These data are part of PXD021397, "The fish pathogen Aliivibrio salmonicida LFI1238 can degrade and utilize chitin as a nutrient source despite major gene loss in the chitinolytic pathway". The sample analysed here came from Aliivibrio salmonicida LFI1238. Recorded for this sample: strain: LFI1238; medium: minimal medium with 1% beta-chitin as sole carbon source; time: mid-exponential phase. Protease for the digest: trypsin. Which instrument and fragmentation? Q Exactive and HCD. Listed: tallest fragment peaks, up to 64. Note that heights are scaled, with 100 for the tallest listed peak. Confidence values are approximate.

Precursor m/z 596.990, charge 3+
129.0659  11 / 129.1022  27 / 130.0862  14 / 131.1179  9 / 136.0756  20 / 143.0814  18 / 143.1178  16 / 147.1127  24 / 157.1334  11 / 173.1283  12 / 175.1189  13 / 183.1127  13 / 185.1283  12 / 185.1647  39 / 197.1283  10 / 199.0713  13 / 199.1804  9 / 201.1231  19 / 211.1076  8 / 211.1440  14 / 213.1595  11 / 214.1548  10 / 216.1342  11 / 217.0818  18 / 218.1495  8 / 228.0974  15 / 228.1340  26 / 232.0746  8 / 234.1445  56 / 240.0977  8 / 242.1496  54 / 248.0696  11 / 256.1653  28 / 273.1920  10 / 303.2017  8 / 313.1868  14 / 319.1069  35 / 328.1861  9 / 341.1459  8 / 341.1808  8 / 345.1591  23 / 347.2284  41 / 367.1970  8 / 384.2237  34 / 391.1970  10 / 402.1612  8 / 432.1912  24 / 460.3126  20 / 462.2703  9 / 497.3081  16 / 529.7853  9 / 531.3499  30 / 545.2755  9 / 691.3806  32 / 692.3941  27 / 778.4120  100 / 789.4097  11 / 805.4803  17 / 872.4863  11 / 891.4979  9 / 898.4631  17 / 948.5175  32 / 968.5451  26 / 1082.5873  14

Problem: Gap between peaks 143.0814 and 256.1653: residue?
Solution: Observed 113.0839, residue mass 113.0841, matched to leucine or isoleucine (L/I).

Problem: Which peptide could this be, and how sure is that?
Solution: AALQISEQGLSC(cam)ALLSK - confident

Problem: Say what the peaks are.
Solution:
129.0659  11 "n/a" / 129.1022  27 "y1-H2O" / 130.0862  14 "y1-NH3" / 131.1179  9 "n/a" / 136.0756  20 "n/a" / 143.0814  18 "b2" / 143.1178  16 "n/a" / 147.1127  24 "y1" / 157.1334  11 "int. AL-CO" / 173.1283  12 "int. IS-CO" / 175.1189  13 "n/a" / 183.1127  13 "int. IS-H2O" / 185.1283  12 "int. AL" / 185.1647  39 "n/a" / 197.1283  10 "n/a" / 199.0713  13 "int. SE-H2O" / 199.1804  9 "n/a" / 201.1231  19 "int. IS" / 211.1076  8 "n/a" / 211.1440  14 "n/a" / 213.1595  11 "n/a" / 214.1548  10 "int. LQ-CO" / 216.1342  11 "y2-H2O" / 217.0818  18 "int. SE" / 218.1495  8 "n/a" / 228.0974  15 "n/a" / 228.1340  26 "n/a" / 232.0746  8 "int. C(cam)A" / 234.1445  56 "y2" / 240.0977  8 "n/a" / 242.1496  54 "int. LQ" / 248.0696  11 "int. SC(cam)" / 256.1653  28 "b3" / 273.1920  10 "n/a" / 303.2017  8 "n/a" / 313.1868  14 "int. ALQ" / 319.1069  35 "int. SC(cam)A" / 328.1861  9 "n/a" / 341.1459  8 "n/a" / 341.1808  8 "n/a" / 345.1591  23 "int. C(cam)AL" / 347.2284  41 "y3" / 367.1970  8 "b4-NH3" / 384.2237  34 "b4" / 391.1970  10 "n/a" / 402.1612  8 "int. SEQG" / 432.1912  24 "int. LSC(cam)A" / 460.3126  20 "y4" / 462.2703  9 "n/a" / 497.3081  16 "b5" / 529.7853  9 "y10-H2O++" / 531.3499  30 "y5" / 545.2755  9 "n/a" / 691.3806  32 "y6" / 692.3941  27 "n/a" / 778.4120  100 "y7" / 789.4097  11 "n/a" / 805.4803  17 "n/a" / 872.4863  11 "n/a" / 891.4979  9 "y8" / 898.4631  17 "b9" / 948.5175  32 "y9" / 968.5451  26 "n/a" / 1082.5873  14 "n/a"

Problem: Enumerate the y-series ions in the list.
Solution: y1, y2, y3, y4, y5, y6, y7, y8 and y9.

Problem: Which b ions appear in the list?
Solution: b2, b3, b4, b5 and b9.